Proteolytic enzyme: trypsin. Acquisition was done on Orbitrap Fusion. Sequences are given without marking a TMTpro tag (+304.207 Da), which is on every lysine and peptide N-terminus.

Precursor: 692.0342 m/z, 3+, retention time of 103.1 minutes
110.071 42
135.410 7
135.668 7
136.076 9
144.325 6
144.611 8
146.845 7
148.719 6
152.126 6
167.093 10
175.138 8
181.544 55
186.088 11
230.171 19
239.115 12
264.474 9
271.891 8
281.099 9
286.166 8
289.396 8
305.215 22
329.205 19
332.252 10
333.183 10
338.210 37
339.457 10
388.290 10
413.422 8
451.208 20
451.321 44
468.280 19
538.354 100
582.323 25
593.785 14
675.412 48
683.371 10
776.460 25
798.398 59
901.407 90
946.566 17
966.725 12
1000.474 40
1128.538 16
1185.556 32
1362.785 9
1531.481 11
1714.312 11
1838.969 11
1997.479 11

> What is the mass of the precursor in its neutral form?
Take the m/z, subtract 1.00728, multiply what remains by 3, and you get 2073.081 Da.

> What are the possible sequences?
1) YNTDCVQGLTHSK (prob. 0.99)

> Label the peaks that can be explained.
451.32 y1, 538.35 y2, 675.41 y3, 338.21 y3²⁺, 776.46 y4, 946.57 y6, 468.28 b1, 582.32 b2, 683.37 b3, 798.40 b4, 901.41 b5, 1000.47 b6, 1128.54 b7, 1185.56 b8, 329.21 y3-H2O²⁺, 186.09 int QG, 239.12 int TH, 110.07 H immonium, 136.08 Y immonium, 305.22 tag ion